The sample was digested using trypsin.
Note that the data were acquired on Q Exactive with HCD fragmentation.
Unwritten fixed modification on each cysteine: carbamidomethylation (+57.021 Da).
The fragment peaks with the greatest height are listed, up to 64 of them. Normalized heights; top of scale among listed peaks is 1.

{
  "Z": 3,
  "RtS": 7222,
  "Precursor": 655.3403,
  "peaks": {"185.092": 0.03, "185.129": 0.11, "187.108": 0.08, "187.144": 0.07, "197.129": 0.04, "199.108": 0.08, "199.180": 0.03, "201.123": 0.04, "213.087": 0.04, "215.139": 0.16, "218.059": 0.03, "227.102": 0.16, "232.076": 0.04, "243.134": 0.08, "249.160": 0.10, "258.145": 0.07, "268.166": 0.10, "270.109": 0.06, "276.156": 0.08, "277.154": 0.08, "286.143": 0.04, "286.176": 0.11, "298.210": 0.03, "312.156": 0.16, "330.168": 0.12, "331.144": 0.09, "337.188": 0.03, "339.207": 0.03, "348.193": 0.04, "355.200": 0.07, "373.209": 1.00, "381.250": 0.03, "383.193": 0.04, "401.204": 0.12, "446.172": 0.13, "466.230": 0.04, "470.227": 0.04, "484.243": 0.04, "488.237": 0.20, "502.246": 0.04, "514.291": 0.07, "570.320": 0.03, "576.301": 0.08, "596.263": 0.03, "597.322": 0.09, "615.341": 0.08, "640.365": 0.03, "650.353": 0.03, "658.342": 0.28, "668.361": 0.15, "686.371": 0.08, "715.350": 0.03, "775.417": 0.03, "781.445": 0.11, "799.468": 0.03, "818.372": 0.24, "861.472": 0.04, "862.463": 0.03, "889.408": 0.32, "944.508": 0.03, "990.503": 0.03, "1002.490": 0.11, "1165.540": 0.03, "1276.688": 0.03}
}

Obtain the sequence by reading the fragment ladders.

Precursor (3+) at m/z 655.3403: neutral mass 1962.999 Da.

Beginning at water plus a proton (19.018), read the y ions from the C-terminus:
y2 276.156: +257.138 = maybe E + K, or R + T; order not shown
y3 373.209: +97.053 = P
y4 488.237: +115.028 = D
y6 658.342: +170.105 = maybe A + V, or G + L/I; order not shown
y7 818.372: +160.030 = C(+57.02)
y8 889.408: +71.036 = A
y9 1002.490: +113.082 = L/I
y10 1165.540: +163.050 = Y
Gap from the last y ion to MH+: 798.47 = a gap (residues unknown)

Reading the b ions from the N-terminus, with a proton (1.007) as the start:
b ion 286.176: +285.169 = a gap (residues unknown)
b ion 401.204: +115.028 = D
b ion 502.246: +101.042 = T
b ion 615.341: +113.095 = L/I
b ion 686.371: +71.030 = A
b ion 799.468: +113.097 = L/I

These steps get as far as [gap 285.169]DTLALYLAC[gap 170.105]DP[gap 257.138], leaving the gaps open. L stands for leucine or isoleucine, which have the same mass.

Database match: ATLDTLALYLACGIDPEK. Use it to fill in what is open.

Gap 285.169 -> ATL (285.169)
Gap 170.105 -> GI (170.106)
Gap 257.138 -> EK (257.138)
Its calculated mass is 1962.997 Da, and the precursor gives 1962.999.

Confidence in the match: very high, 99%
Assignments: int. DP-CO at 185.09; int. LA at 185.13; y3 2+ at 187.11; int. TL-CO at 187.14; int. TL-H2O at 197.13; int. PE-CO at 199.11; int. DP at 213.09; int. TL at 215.14; int. CG at 218.06; int. PE at 227.10; int. AC at 232.08; int. LY-CO at 249.16; y2-H2O at 258.15; b3-H2O at 268.17; y2 at 276.16; int. LY at 277.15; int. GID at 286.14; b3 at 286.18; int. TLD-H2O at 312.16; int. TLD at 330.17; int. CGI at 331.14; int. ALY at 348.19; y3-H2O at 355.20; y3 at 373.21; b4-H2O at 383.19; b4 at 401.20; int. CGID at 446.17; y4-H2O at 470.23; b5-H2O at 484.24; y4 at 488.24; b5 at 502.25; b6-H2O at 597.32; b6 at 615.34; y6 at 658.34; b7-H2O at 668.36; b7 at 686.37; b8-H2O at 781.45; b8 at 799.47; y7 at 818.37; y8 at 889.41; b9-H2O at 944.51; y9 at 1002.49; y10 at 1165.54